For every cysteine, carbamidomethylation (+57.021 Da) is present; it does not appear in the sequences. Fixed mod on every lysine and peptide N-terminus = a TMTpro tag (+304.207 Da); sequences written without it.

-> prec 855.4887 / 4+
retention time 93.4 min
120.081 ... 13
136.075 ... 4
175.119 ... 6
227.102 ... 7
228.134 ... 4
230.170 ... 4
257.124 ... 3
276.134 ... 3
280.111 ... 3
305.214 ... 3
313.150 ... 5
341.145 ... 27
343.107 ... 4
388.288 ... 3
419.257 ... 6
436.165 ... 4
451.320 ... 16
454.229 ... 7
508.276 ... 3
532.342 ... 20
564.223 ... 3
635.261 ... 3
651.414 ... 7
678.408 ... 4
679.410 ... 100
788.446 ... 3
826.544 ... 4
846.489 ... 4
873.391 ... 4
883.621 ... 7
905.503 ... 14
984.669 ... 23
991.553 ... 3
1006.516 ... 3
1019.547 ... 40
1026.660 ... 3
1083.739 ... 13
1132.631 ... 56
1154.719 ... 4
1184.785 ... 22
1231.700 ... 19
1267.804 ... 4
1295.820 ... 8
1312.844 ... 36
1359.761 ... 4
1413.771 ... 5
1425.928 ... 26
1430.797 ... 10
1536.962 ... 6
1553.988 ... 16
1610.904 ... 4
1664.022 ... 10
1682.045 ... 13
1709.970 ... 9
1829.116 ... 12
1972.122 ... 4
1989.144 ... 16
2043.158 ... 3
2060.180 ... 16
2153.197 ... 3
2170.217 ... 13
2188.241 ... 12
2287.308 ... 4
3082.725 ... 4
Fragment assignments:
120.081 Imm-F
227.102 internal PE
228.134 internal NL
257.124 internal QQ
276.134 internal FQ
305.214 whole tag
341.145 internal PEN
419.257 b(1)
436.165 internal CFQ
451.320 y(1)
454.229 internal PENL
532.342 b(2)
564.223 internal CFQQ
651.414 a(3)
679.410 b(3)
883.621 y(2)
905.503 b(5)
984.669 y(3)
991.553 a(6)
1019.547 b(6)
1083.739 y(4)
1132.631 b(7)
1184.785 y(5)
1231.700 b(8)
1295.820 y(6)-NH3
1312.844 y(6)
1359.761 b(9)
1413.771 b(10)-NH3
1425.928 y(7)
1430.797 b(10)
1536.962 y(8)-NH3
1553.988 y(8)
1664.022 y(9)-H2O
1682.045 y(9)
1709.970 parent++
1829.116 y(10)
1972.122 y(11)-NH3
1989.144 y(11)
2043.158 y(12)-NH3
2060.180 y(12)
2170.217 y(13)-H2O
2188.241 y(13)
2287.308 y(14)
Top hit: NLFPENLVQACFQQIQTVTKK
Posterior probability: 0.99
Molecular formula: C136[13C]21H255N33[15N]6O42S
Calculated monoisotopic mass: 3417.9264 Da
Intensity explained: 89%
Cleavages seen: 19 of 20
Observed mass: 3417.926 Da

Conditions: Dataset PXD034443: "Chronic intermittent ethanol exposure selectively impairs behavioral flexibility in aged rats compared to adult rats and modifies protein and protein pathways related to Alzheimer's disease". Organism: Rattus norvegicus. Experimental condition: material: hippocampus; time: aged (70 weeks old at start); tmt mix: ethanol gavage and water gavage rats; fraction: 21. The sample was digested using trypsin. MS instrument: Q Exactive HF.